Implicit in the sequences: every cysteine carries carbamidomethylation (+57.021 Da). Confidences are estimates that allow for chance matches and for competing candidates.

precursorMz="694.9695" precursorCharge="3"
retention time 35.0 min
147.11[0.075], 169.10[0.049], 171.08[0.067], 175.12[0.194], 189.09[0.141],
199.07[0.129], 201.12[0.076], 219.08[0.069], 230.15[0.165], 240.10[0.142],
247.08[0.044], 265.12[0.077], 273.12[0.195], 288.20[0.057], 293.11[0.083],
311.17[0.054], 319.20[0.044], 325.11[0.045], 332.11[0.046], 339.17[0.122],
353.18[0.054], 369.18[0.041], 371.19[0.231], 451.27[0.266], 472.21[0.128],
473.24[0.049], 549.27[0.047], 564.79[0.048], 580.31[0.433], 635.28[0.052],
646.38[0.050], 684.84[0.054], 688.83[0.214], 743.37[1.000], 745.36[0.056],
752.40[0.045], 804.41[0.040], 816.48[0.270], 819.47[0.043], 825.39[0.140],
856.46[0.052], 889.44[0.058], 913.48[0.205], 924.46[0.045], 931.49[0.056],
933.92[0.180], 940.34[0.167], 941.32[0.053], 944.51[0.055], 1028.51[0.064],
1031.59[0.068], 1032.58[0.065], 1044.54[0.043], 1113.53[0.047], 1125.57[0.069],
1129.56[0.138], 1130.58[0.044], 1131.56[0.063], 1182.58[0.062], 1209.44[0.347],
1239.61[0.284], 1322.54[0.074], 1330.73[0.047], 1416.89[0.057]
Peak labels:
y1	175.12
y2	288.20
y3	451.27
y4	580.31
y5	743.37
y6	856.46
y7	913.48
y8	1028.51
y9	1125.57
y10	1182.58
y11	1239.61
y12^2+	688.83
y14^2+	825.39
y16^2+	933.92
b2-H2O	199.07
b9-H2O	940.34
b12-H2O	1209.44
b13-H2O	1322.54
a2	189.09
int. YE-CO	265.12
int. YE	293.11
Best match: ESGCSWHGGPDGLYEYLR
Confidence: very high
Calculated mass: 2081.8901 Da; Precursor mass error: -1.7 ppm; Intensity explained: 57%; Protein match: Aldehyde dehydrogenase family 16 member A1 (ALDH16A1, Q8IZ83); Location: 469-486; Taxon: Homo sapiens; Order not shown by the fragments: E1-S2, G3-C4, S5-W6

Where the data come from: This one is from Homo sapiens. Conditions of this sample: run type: fraction series; strain: Hep3B; material: cells; health: hepatocellular carcinoma; method: Q Exactive, data-dependent LC-MS/MS; fraction: fraction 6. The technique used to fragment the peptides was HCD.